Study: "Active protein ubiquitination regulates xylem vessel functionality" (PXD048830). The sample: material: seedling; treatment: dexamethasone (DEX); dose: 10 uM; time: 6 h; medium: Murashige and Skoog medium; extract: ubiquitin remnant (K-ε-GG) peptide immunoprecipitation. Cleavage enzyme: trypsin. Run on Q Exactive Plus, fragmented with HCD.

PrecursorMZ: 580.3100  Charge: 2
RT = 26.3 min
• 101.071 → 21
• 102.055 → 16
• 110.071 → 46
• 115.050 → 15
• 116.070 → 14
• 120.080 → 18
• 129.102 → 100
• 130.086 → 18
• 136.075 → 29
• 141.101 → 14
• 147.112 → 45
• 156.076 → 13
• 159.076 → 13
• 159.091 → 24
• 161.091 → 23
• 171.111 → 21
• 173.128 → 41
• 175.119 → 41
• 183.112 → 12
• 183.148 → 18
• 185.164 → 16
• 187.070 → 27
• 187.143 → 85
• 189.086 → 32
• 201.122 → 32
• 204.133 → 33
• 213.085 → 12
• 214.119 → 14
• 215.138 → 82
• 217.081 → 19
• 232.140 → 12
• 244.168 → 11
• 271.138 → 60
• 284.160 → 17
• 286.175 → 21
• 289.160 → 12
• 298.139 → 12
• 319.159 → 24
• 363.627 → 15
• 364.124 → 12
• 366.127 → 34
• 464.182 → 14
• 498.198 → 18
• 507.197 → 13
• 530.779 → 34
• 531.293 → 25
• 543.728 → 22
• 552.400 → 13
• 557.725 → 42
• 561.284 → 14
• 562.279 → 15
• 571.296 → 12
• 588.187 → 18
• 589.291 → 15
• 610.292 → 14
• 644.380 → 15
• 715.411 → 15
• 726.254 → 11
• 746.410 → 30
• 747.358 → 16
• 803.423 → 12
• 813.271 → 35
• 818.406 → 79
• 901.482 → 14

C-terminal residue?
Lysine, i.e. K.

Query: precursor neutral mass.
First m/z − 1.00728, then × 2: 1158.605 Da.

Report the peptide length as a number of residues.
Length: 9 residues.

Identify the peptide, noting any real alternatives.
#1 VK(gg)AWLEDGK | firm

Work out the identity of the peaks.
102.055 = Imm-E | 129.102 = y1-H2O | 130.086 = y1-NH3 | 147.112 = y1 | 159.091 = Imm-W | 204.133 = y2 | 319.159 = y3 | 530.779 = y8++ | 561.284 = y5 | 571.296 = prec-H2O++ | 747.358 = y6 | 818.406 = y7

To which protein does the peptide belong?
Obg-like ATPase 1 (YchF1, Q9SA73), residues 191 to 199.

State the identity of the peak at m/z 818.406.
Peak at m/z 818.406, assigned y7: the last 7 residues (AWLEDGK), charge 1+.

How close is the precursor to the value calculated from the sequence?
The error is +1.8 ppm, given a calculated m/z of 580.3089.